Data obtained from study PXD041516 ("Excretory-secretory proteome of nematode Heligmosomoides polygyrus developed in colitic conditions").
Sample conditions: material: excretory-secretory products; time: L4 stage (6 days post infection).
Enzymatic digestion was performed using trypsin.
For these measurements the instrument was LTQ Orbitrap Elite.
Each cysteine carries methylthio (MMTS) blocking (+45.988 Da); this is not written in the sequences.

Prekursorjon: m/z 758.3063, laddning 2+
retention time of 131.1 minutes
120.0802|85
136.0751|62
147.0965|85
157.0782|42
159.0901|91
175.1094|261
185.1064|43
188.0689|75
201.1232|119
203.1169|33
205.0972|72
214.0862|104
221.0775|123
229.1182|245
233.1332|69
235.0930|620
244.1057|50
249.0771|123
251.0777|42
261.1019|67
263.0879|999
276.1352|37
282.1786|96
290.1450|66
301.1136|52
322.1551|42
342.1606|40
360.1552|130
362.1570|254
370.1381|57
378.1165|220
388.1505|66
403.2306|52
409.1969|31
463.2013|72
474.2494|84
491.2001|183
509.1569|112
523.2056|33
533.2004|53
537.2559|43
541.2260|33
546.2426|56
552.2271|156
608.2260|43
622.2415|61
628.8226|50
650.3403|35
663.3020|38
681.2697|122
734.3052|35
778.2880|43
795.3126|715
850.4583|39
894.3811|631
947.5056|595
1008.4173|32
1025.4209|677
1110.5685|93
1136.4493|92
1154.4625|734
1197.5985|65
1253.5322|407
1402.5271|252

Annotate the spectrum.
290.1450: y2, 403.2306: y3, 552.2271: y4, 681.2697: y5, 795.3126: y6, 894.3811: y7, 1025.4209: y8, 1154.4625: y9, 1253.5322: y10, 1402.5271: y11, 263.0879: b2, 362.1570: b3, 491.2001: b4, 622.2415: b5, 778.2880: y6-NH3, 1136.4493: y9-H2O, 235.0930: a2, 463.2013: a4, 201.1232: int(VE-CO), 229.1182: int(VE), 378.1165: int(CVE), 509.1569: int(CVEM)

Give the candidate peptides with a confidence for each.
- ICVEMVNECLDR - high, 90%